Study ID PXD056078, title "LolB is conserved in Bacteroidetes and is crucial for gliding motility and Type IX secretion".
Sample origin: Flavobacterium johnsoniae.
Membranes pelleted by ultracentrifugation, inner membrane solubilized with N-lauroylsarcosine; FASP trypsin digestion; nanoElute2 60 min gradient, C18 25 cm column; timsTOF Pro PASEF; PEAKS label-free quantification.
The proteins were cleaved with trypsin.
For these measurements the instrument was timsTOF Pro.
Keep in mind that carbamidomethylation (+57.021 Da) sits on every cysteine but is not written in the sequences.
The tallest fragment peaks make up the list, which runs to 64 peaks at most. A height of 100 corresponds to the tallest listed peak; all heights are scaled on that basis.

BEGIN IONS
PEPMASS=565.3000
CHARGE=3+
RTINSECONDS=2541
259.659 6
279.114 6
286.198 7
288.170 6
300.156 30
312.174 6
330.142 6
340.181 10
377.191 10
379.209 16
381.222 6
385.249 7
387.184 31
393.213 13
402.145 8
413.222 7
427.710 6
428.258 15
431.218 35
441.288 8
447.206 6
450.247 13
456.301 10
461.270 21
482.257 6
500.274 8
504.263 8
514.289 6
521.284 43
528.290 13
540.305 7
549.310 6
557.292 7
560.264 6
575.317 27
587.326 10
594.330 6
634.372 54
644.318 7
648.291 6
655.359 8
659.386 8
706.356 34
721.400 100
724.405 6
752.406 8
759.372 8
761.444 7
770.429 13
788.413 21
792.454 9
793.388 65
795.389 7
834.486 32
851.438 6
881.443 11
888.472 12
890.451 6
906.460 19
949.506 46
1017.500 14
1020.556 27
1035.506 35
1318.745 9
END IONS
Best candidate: FVTTPIEISMNSVQK
Confidence: 0.90
Monoisotopic mass: 1692.8757 Da
Backbone bonds with an ion: 6 of 14
Stretches of unproven order: F1-I6, S12-K15
Peak labels:
mz,ion
300.156,internal TTP
461.270,y(4)
528.290,b(5)-H2O
540.305,internal PIEIS
575.317,y(5)
659.386,b(6)
706.356,y(6)
788.413,b(7)
793.388,y(7)
888.472,y(8)-H2O
906.460,y(8)
1017.500,y(9)-H2O
1035.506,y(9)